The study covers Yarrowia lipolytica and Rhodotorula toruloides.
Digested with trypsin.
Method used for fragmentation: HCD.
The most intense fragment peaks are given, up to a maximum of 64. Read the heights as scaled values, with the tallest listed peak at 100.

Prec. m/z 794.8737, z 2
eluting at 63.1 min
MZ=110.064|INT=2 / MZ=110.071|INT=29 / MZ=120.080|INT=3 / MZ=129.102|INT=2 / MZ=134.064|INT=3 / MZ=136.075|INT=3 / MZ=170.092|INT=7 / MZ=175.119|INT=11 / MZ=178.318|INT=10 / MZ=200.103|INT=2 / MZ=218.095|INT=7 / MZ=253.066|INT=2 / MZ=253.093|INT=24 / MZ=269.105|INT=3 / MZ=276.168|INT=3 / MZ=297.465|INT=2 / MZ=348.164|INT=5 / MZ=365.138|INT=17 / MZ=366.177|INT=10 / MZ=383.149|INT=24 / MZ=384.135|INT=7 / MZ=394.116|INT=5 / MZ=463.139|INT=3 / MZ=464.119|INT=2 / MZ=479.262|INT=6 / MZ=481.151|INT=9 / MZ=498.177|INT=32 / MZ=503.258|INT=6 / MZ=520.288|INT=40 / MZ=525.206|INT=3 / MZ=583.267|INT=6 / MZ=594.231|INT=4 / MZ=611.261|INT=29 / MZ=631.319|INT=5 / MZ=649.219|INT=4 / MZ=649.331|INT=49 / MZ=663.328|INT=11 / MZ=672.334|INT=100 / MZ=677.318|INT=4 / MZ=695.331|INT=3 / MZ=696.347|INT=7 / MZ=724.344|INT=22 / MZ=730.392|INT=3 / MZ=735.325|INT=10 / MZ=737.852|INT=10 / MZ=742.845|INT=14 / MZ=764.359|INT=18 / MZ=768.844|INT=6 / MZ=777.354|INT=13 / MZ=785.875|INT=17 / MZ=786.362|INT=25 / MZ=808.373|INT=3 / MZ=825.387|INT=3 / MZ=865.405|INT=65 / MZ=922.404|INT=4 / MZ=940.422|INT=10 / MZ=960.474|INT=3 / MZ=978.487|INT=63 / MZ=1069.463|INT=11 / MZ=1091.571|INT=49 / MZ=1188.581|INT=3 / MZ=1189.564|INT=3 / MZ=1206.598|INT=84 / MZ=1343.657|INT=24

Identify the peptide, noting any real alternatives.
#1 NMHDLLTDEPFTR 99%

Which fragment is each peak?
110.071 -> imm. H; 120.080 -> imm. F; 175.119 -> y(1); 218.095 -> a(2); 253.093 -> int(HD); 269.105 -> int(MH); 276.168 -> y(2); 365.138 -> b(3)-H2O; 366.177 -> int(HDL); 383.149 -> b(3); 384.135 -> int(MHD); 479.262 -> int(HDLL); 481.151 -> b(4)-NH3; 498.177 -> b(4); 503.258 -> y(4)-NH3; 520.288 -> y(4); 583.267 -> a(5); 594.231 -> b(5)-NH3; 611.261 -> b(5); 631.319 -> y(5)-H2O; 649.331 -> y(5); 663.328 -> y(11)-H2O^2+; 672.334 -> y(11)^2+; 696.347 -> a(6); 724.344 -> b(6); 737.852 -> y(12)^2+; 764.359 -> y(6); 785.875 -> prec-H2O^2+; 786.362 -> prec-NH3^2+; 825.387 -> b(7); 865.405 -> y(7); 922.404 -> b(8)-H2O; 940.422 -> b(8); 960.474 -> y(8)-H2O; 978.487 -> y(8); 1069.463 -> b(9); 1091.571 -> y(9); 1188.581 -> y(10)-H2O; 1189.564 -> y(10)-NH3; 1206.598 -> y(10); 1343.657 -> y(11)

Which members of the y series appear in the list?
y1, y2, y4, y5, y6, y7, y8, y9, y10, y11 and y12.

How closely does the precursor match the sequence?
Referenced to the computed m/z of 794.8748, the error is -1.4 ppm.